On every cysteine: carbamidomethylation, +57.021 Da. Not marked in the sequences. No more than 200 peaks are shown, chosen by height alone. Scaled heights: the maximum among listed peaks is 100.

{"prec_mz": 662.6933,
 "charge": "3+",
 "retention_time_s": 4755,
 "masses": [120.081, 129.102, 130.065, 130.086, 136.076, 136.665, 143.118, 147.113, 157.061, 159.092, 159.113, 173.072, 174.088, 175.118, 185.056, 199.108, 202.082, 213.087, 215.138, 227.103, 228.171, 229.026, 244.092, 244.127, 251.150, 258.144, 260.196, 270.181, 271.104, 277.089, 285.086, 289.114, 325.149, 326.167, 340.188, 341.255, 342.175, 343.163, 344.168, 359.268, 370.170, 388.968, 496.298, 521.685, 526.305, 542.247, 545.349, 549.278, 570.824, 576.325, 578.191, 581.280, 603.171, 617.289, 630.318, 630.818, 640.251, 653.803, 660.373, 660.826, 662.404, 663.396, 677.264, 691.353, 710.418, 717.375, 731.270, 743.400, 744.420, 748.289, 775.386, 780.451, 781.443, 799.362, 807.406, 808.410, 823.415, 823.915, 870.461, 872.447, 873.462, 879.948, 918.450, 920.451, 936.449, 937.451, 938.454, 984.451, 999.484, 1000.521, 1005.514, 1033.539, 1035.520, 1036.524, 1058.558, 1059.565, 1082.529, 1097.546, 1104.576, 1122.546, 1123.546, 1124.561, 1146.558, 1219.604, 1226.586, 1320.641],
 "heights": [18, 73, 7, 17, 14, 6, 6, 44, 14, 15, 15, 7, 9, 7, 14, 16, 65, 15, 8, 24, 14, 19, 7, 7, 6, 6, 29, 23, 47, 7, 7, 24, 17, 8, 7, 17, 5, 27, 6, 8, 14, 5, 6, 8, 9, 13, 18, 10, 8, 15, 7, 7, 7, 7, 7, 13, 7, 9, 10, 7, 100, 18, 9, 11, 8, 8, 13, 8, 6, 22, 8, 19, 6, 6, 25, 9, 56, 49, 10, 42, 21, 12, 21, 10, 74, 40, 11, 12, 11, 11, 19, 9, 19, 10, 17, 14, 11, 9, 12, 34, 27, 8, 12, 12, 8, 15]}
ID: VKIPDLTDVNSIDKWSR
Match probability: 99%
Modifications: none | Formula: C88H144N24O28 | Precursor mass error: -0.1 ppm | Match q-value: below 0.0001 | Protein match: Gamma-aminobutyric acid receptor subunit beta-1 (GABRB1, P18505) | Protein positions: 438-454 | Taxon: Homo sapiens | Measured neutral mass: 1985.058 Da | Order not fixed by the main ion series: V1-K2, P4-D5, N10-I12, K14-S16
Fragment matches: {"175.118": "y1 +R", "576.325": "y4 +KWS", "691.353": "y5 +D", "1005.514": "y8 +NSI", "1104.576": "y9 +V", "1219.604": "y10 +D", "1320.641": "y11 +T", "660.826": "y11++", "717.375": "y12++ +L", "823.415": "y14++ +PD", "549.278": "y14+++", "879.948": "y15++ +I", "228.171": "b2 +VK", "341.255": "b3 +I", "873.462": "y7-H2O", "159.092": "imm(W)", "823.915": "y14++ M+1"}
Further peaks fit a co-eluting peptide: SNSVEM[+15.9949]DWVLK [z=2] - y1 147.113, b2 202.082, y2 260.196, b3 289.114, y3 359.268, y5 660.373, y6 807.406, y7 936.449, y8 1035.520, y9 1122.546

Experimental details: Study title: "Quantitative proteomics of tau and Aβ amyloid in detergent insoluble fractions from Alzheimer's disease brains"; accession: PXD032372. organism=Homo sapiens. Conditions of this sample: material: frontal cortex; clinical group: Alzheimer's disease. Enzymatic digestion was performed using trypsin. MS/MS on Orbitrap Eclipse, fragmentation by HCD.